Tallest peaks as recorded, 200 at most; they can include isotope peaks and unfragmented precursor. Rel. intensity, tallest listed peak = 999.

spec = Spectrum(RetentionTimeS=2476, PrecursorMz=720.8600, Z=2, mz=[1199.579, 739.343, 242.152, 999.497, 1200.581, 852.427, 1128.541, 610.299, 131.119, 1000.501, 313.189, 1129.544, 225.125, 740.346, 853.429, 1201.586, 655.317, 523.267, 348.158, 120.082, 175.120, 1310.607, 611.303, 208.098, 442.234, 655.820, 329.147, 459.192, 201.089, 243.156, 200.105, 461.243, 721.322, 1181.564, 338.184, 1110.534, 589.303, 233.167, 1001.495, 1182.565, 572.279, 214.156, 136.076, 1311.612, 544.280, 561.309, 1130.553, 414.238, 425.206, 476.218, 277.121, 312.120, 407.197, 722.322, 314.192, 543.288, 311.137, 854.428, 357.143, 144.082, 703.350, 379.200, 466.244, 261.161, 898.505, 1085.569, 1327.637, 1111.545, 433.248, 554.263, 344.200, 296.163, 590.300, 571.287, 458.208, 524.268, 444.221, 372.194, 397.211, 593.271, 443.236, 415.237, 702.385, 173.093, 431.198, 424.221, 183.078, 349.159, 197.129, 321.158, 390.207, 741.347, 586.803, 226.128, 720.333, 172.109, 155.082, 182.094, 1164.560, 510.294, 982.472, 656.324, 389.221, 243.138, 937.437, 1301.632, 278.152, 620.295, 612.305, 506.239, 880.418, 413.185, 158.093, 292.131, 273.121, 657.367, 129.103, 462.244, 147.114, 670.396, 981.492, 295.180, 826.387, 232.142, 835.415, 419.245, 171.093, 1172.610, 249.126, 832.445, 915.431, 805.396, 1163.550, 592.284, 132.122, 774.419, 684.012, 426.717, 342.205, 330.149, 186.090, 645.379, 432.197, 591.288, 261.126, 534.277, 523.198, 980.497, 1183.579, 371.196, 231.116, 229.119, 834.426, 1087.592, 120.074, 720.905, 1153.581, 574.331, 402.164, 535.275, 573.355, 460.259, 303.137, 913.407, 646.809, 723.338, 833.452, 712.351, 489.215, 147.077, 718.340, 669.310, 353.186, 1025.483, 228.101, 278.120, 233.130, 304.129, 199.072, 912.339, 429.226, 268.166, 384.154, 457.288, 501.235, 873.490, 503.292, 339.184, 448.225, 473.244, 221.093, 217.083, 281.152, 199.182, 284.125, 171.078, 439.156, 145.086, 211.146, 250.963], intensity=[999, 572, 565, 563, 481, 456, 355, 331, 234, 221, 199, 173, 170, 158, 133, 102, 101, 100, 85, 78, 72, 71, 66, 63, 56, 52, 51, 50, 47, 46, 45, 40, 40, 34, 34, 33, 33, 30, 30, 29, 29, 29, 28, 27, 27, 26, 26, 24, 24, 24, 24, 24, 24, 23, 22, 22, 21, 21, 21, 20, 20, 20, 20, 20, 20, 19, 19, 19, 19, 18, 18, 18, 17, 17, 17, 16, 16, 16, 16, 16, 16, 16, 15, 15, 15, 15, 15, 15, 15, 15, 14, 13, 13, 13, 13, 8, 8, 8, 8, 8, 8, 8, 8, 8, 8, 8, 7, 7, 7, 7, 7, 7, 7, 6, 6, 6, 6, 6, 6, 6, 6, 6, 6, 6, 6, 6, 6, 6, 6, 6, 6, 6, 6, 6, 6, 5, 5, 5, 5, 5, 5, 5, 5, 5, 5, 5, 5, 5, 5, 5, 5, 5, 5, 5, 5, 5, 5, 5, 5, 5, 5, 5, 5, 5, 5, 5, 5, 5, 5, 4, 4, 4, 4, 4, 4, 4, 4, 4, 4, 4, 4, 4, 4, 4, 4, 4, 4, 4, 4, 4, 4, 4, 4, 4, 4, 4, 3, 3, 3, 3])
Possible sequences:
1) LQAEFIESGQYR: very likely, 90%
Mods: none | Mass error: +0.7 ppm | Observed mass: 1439.705 Da | Stretches of unproven order: none
Marked peaks: 175.120 y1, 338.184 y2, 466.244 y3, 523.267 y4, 610.299 y5, 739.343 y6, 852.427 y7, 426.717 y7++, 999.497 y8, 1128.541 y9, 1199.579 y10, 1327.637 y11, 242.152 b2, 313.189 b3, 442.234 b4, 589.303 b5, 702.385 b6, 158.093 y1-NH3, 321.158 y2-NH3, 506.239 y4-NH3, 592.284 y5-H2O, 593.271 y5-NH3, 981.492 y8-H2O, 982.472 y8-NH3, 1110.534 y9-H2O, 1181.564 y10-H2O, 591.288 y10-H2O++, 1310.607 y11-NH3, 655.317 y11-H2O++, 225.125 b2-NH3, 295.180 b3-H2O, 296.163 b3-NH3, 424.221 b4-H2O, 425.206 b4-NH3, 571.287 b5-H2O, 572.279 b5-NH3, 214.156 a2, 414.238 a4, 561.309 a5, 712.351 p-NH3++, 172.109 int. QA-CO, 173.093 int. AE-CO, 183.078 int. AE-H2O, 186.090 int. GQ, 199.072 int. ES-H2O, 200.105 int. QA, 201.089 int. AE, 217.083 int. ES, 233.167 int. FI-CO, 243.138 int. IE, 249.126 int. EF-CO, 261.161 int. FI, 273.121 int. SGQ, 277.121 int. EF, 292.131 int. QY, 311.137 int. QAE-H2O, 329.147 int. QAE, 330.149 int. AEF-H2O, 348.158 int. AEF, 372.194 int. EFI-H2O, 390.207 int. EFI, 402.164 int. ESGQ, 461.243 int. AEFI, 476.218 int. QAEF, 120.082 F immonium, 136.076 Y immonium, 226.128 b2-NH3 isotope, 243.156 b2 isotope, 314.192 b3 isotope, 339.184 y2 isotope, 349.159 int. AEF isotope, 443.236 b4 isotope, 462.244 int. AEFI isotope, 524.268 y4 isotope, 611.303 y5 isotope, 612.305 y5 2nd isotope, 655.820 y11-H2O++ isotope, 656.324 y11-H2O++ 2nd isotope, 740.346 y6 isotope, 741.347 y6 2nd isotope, 853.429 y7 isotope, 854.428 y7 2nd isotope, 1000.501 y8 isotope, 1001.495 y8 2nd isotope, 1111.545 y9-H2O isotope, 1129.544 y9 isotope, 1130.553 y9 2nd isotope, 1182.565 y10-H2O isotope, 1183.579 y10-H2O 2nd isotope, 1200.581 y10 isotope, 1201.586 y10 2nd isotope, 1311.612 y11-NH3 isotope

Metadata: The sample was obtained from Homo sapiens. Fragmentation | HCD.